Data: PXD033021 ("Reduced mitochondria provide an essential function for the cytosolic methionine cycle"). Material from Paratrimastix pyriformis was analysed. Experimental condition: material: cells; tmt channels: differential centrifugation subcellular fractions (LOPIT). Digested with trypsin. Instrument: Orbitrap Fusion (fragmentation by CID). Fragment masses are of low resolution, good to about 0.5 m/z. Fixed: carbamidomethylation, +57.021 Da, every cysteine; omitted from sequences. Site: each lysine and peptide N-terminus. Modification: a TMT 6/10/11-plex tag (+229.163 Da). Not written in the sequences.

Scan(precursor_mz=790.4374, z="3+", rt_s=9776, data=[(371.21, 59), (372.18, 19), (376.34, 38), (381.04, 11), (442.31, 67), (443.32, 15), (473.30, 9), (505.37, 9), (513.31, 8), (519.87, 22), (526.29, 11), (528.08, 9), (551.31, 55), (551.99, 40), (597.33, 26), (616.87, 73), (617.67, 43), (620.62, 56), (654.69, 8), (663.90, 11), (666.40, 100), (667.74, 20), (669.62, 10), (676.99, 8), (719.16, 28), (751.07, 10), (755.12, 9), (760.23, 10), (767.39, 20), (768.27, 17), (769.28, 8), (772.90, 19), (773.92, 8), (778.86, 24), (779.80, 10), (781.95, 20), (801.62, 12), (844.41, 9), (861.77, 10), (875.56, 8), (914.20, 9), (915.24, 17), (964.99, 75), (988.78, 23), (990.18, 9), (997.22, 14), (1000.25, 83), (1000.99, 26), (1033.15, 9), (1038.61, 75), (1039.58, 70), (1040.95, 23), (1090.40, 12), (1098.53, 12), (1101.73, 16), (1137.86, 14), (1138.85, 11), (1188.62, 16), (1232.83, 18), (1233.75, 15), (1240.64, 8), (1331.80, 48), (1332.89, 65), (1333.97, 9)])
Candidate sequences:
1. AATSSLLDLMVPLDEAAAPVR (near certain)
Elemental formula: C101[13C]4H178N25[15N]O33S; Precursor error: +1.2 ppm; Share of listed intensity explained: 43%; Backbone bonds with an ion: 7 of 20; Taxon: Paratrimastix pyriformis; Order not fixed by the main ion series: A1-T3, S4-L9, P12-A16, P19-R21
Assigned peaks: 371.21 y3, 372.18 y3 iso1, 442.31 y4, 443.32 y4 iso1, 473.30 b3, 513.31 y5, 519.87 y10^2+, 616.87 b10^2+, 666.40 b11^2+, 964.99 b17^2+, 1000.25 b18^2+, 1038.61 y10, 1101.73 b9, 1232.83 b10, 1233.75 b10 iso1, 1331.80 b11